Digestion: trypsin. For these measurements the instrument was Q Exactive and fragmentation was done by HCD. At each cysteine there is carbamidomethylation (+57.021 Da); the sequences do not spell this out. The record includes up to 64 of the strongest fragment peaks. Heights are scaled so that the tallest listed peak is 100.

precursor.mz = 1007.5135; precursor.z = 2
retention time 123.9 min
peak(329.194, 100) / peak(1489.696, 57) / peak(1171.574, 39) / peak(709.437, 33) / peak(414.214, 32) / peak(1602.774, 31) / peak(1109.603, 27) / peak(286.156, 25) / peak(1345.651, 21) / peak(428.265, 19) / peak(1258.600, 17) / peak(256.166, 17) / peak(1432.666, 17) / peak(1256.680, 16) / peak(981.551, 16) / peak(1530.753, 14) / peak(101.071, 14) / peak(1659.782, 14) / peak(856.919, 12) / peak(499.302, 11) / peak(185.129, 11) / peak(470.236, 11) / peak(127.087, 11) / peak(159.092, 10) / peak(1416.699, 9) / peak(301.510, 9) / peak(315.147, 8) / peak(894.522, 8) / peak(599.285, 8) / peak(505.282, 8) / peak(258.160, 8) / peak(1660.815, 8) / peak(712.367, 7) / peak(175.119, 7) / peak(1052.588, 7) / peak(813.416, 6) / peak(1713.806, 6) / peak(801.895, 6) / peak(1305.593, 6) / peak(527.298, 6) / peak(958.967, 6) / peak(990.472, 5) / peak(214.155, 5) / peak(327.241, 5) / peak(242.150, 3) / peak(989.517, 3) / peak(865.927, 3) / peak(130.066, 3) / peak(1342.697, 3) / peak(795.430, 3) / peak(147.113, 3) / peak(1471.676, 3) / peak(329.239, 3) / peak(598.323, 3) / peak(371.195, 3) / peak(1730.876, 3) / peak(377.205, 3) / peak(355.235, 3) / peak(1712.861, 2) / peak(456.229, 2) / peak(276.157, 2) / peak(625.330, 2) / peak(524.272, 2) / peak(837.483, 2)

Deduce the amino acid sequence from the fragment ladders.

Charge 2+ and m/z 1007.5135 put the neutral mass of the precursor at 2013.012 Da.

y series from the C-terminal end, starting value H2O + H+ (19.018):
y1 175.119: +156.101 = R
y3 329.194: +154.075 = possibly G + P
y4 428.265: +99.071 = V
y5 499.302: +71.037 = A
y7 709.437: +210.135 = possibly L/I + P
y9 894.522: +185.085 = possibly A + N, or G + Q
y10 981.551: +87.029 = S
y11 1052.588: +71.037 = A
y12 1109.603: +57.015 = G
y13 1256.680: +147.077 = F
y14 1416.699: +160.019 = C(+57.02)
y15 1530.753: +114.054 = N
y16 1659.782: +129.029 = E
Step from the final y ion to the whole peptide (MH+): 354.24 = residues left unassigned

The b ladder begins at 1.007 (a proton) and is read from the N-terminus:
b2 185.129: +184.122 = possibly A + L/I
b3 256.166: +71.037 = A
b4 355.235: +99.069 = V
b6 598.323: +243.088 = possibly D + Q, or E + N, or G + W
b? 1305.593: +707.270 = residues left unassigned

Putting the steps together: {184.122}AVENCFGAS{185.085}{210.135}AV{154.075}R. This is not a full sequence.

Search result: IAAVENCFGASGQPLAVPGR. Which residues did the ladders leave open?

184.122 Da is IA, whose residues add up to 184.121.
185.085 Da is GQ, whose residues add up to 185.080.
210.135 Da is PL, whose residues add up to 210.137.
154.075 Da is PG, whose residues add up to 154.074.
The whole peptide comes to 2013.010 Da, against 2013.012 measured.

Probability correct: 0.99
Ions assigned: 175.119 -> y1, 329.194 -> y3, 428.265 -> y4, 499.302 -> y5, 709.437 -> y7, 894.522 -> y9, 981.551 -> y10, 1052.588 -> y11, 1109.603 -> y12, 1256.680 -> y13, 1416.699 -> y14, 1530.753 -> y15, 1659.782 -> y16, 185.129 -> b2, 256.166 -> b3, 355.235 -> b4, 598.323 -> b6, 1305.593 -> b13, 327.241 -> a4, 242.150 -> int AAV, 371.195 -> int AAVE, 101.071 -> imm(Q)